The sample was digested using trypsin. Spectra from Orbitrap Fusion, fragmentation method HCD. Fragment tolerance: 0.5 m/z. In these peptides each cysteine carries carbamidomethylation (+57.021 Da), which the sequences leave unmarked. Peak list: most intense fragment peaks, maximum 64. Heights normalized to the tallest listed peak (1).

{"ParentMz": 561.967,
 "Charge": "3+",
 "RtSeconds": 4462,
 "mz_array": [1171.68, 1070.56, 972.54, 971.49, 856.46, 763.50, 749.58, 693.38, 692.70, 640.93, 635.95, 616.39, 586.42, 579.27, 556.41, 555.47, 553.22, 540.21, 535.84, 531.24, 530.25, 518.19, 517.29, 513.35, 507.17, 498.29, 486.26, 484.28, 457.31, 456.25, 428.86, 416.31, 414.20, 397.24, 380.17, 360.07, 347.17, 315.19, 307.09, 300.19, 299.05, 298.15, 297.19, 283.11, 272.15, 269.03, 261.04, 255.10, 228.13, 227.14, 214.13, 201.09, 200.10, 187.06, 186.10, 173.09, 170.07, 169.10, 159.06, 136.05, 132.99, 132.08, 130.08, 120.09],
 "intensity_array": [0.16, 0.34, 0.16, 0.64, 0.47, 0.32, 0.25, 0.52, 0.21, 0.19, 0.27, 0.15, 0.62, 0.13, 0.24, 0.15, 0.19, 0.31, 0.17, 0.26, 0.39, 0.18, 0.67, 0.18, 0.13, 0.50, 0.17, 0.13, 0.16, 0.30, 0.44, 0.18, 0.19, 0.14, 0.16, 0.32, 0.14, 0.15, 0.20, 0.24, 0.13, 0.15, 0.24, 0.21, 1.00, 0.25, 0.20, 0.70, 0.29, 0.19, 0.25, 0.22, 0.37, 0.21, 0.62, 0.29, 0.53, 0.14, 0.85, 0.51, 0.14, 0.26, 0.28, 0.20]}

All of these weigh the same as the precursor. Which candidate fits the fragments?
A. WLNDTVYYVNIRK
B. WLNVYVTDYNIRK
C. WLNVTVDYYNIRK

C. Count of matched b and y ions: 9 for A, 12 for B and 18 for C.

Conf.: confident
Identified fragments: 130.08: y1-NH3; 136.05: immonium Y; 159.06: immonium W; 272.15: a2; 300.19: b2; 347.17: y5^2; 397.24: b3-NH3; 414.20: b3; 416.31: y3; 428.86: y6^2; 486.26: y7^2; 513.35: b4 or y4-NH3; 530.25: y4; 535.84: y8^2; 586.42: y9^2; 635.95: y10^2; 693.38: y5; 749.58: y12^2; 856.46: y6; 971.49: y7; 972.54: y7 iso1; 1070.56: y8; 1171.68: y9